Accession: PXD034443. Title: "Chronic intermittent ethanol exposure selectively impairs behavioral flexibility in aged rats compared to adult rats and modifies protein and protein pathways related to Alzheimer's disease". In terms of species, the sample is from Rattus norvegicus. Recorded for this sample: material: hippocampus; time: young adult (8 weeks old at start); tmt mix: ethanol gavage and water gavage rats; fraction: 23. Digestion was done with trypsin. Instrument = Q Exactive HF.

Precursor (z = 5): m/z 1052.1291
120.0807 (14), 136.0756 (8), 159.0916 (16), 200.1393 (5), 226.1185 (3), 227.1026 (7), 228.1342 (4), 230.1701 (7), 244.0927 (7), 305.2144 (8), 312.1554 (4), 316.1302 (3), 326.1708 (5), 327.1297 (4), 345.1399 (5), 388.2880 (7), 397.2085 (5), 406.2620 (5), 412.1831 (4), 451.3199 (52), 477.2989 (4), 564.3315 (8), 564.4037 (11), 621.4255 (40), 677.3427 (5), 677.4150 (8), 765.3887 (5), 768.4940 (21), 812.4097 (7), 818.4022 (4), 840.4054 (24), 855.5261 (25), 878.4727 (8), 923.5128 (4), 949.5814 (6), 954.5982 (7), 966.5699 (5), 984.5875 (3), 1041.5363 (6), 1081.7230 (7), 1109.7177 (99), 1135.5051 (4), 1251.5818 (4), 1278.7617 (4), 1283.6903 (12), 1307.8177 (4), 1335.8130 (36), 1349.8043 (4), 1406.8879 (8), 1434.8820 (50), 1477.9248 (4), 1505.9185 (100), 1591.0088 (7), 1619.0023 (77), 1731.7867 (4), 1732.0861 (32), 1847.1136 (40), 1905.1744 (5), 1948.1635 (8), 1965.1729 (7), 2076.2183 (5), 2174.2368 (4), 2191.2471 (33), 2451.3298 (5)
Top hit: (+304.21)-TASIK(+304.21)PEVALLDTQDMENMSDDDGWEFVNLGDQQSFGIK(+304.21)
Estimated probability: 99%
Alternative assignments: n/a
Calculated mass: 5255.6100 Da
Matched intensity: 84%
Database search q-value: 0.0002
Precursor neutral mass: 5255.609 Da
Order not shown by the fragments: P6-E7, M16-E17, N18-L30, G31-Q34
Matched peaks: imm(F) at 120.08 | imm(W) at 159.09 | int(NL-CO) at 200.14 | int(PE) at 227.10 | int(NL) at 228.13 | int(QD) at 244.09 | whole tag at 305.21 | int(WE) at 316.13 | int(PEV) at 326.17 | int(DTQ-H2O) at 327.13 | int(DTQ) at 345.14 | int(PEVA) at 397.21 | b1+ at 406.26 | y1+ at 451.32 | b2+ at 477.30 | b3+ at 564.33 | y2+ at 564.40 | y3+ at 621.43 | b4+ at 677.42 | y4+ at 768.49 | y5+ at 855.53 | a5+ at 1081.72 | b5+ at 1109.72 | y9+ at 1283.69 | a7+ at 1307.82 | b7+ at 1335.81 | a8+ at 1406.89 | b8+ at 1434.88 | a9+ at 1477.92 | b9+ at 1505.92 | a10+ at 1591.01 | b10+ at 1619.00 | b11+ at 1732.09 | b12+ at 1847.11 | b13+ at 1948.16 | b14+ at 2076.22 | b15-NH3+ at 2174.24 | b15+ at 2191.25 | b17+ at 2451.33